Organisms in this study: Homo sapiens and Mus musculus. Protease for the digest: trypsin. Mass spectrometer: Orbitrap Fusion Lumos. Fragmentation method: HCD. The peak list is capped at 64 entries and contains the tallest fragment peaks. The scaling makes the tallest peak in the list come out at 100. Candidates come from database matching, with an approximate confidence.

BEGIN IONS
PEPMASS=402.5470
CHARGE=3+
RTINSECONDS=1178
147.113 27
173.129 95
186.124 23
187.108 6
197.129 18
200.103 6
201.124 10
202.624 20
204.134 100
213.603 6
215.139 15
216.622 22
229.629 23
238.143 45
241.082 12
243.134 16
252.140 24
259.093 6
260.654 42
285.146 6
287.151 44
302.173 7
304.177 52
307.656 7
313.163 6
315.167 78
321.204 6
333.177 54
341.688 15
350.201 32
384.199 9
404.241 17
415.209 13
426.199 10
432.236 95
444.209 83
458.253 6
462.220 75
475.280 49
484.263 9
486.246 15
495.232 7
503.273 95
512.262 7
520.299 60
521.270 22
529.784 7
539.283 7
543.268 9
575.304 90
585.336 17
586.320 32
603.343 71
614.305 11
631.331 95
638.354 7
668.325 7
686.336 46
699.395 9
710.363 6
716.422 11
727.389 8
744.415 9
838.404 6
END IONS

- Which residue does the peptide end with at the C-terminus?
  Lysine, K.

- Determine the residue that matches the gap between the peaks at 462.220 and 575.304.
  Between the peaks lies a gap of 113.084, matching leucine or isoleucine (L/I), for which the residue mass is 113.084.

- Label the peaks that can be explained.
  147.11 → y1
186.12 → y2-H2O
187.11 → y2-NH3
200.10 → QA internal
204.13 → y2
216.62 → b3++
241.08 → EE-H2O internal
243.13 → b4-H2O++
252.14 → b4++
259.09 → EE internal
287.15 → b2-NH3
304.18 → b2
307.66 → b5-NH3++
315.17 → y3-H2O
333.18 → y3
404.24 → a3
415.21 → b3-NH3
432.24 → b3
444.21 → y4-H2O
462.22 → y4
475.28 → a4
484.26 → RQAQ internal
486.25 → b4-NH3
503.27 → b4
521.27 → y9-NH3++
529.78 → y9++
575.30 → y5
614.31 → b5-NH3
631.33 → b5
686.34 → y6-NH3
716.42 → a6
727.39 → b6-NH3
744.42 → b6

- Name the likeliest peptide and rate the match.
  FRQAQLEEGK
Posterior probability: 99%

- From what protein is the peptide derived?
  Pre-mRNA-splicing factor ISY1 homolog (ISY1, Q9ULR0, Homo sapiens), residues 15 to 24; the same sequence is also encoded elsewhere (other genes: 2).

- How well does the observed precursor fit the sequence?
  -0.7 ppm, based on a calculated m/z of 402.5473.

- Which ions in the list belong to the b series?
  b2, b3, b4, b5 and b6.

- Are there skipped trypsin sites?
  The number of missed sites is 1: after R2.